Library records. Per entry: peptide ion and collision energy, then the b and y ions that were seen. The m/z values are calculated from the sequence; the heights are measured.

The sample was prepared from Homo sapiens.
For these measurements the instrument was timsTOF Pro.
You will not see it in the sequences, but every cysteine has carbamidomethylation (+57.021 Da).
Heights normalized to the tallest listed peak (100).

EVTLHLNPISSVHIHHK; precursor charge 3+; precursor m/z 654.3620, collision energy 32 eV
```
229.1183;99 "b2"
580.3090;88 "b5"
671.3736;42 "y5"
693.3930;100 "b6"
759.9180;96 "y13^2"
807.4359;83 "b7"
944.5061;86 "y8"
```

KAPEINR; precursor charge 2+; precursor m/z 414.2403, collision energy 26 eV
```
200.1394;15 "b2"
289.1619;28 "y2"
297.1921;50 "b3"
402.2459;81 "y3"
531.2885;68 "y4"
628.3413;89 "y5"
699.3784;100 "y6"
```

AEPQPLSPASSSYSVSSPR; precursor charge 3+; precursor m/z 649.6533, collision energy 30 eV
```
446.2358;50 "y4"
485.2354;74 "y9^2"
820.4199;100 "b8"
825.4101;53 "y16^2"
```

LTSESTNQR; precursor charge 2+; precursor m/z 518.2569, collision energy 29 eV
```
215.1390;20 "b2"
303.1775;2 "y2"
417.2205;15 "y3"
518.2681;27 "y4"
605.3002;69 "y5"
734.3428;46 "y6"
821.3748;100 "y7"
922.4225;30 "y8"
```

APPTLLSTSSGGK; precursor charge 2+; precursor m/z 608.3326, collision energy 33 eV
```
261.1557;47 "y3"
348.1878;47 "y4"
435.2198;6 "y5"
480.2816;55 "b5"
536.2675;27 "y6"
623.2995;34 "y7"
736.3835;71 "y8"
781.4454;31 "b8"
849.4677;28 "y9"
950.5153;36 "y10"
1047.5681;100 "y11"
1144.6208;26 "y12"
```

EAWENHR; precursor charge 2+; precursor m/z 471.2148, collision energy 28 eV
```
312.1779;45 "y2"
426.2208;60 "y3"
555.2634;73 "y4"
741.3427;100 "y5"
812.3798;57 "y6"
```